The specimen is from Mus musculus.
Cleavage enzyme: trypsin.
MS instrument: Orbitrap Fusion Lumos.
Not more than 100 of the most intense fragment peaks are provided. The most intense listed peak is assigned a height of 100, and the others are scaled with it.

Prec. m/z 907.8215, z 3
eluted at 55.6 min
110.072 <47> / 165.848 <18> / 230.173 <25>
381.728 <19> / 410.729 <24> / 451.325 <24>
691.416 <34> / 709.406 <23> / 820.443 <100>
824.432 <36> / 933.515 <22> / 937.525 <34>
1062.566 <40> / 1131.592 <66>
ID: (tmtpro)-AVSEEIESILQSGHLDEEK(tmtpro) (90%)
Modified residues: a TMTpro tag on the N-terminus and a TMTpro tag on K19; Elemental formula: C105[13C]14H195N25[15N]4O42; Monoisotopic mass: 2720.4366 Da; Mass error: +2.2 ppm; Intensity explained: 77%; Backbone bonds with an ion: 8 of 18; Protein: Secernin-3 (Scrn3, Q3TMH2); Taxon: Mus musculus
Annotation: 110.072 = immonium H, 451.325 = y1, 709.406 = y3, 820.443 = b5, 824.432 = y4, 933.515 = b6, 937.525 = y5, 1062.566 = b7, 1131.592 = y7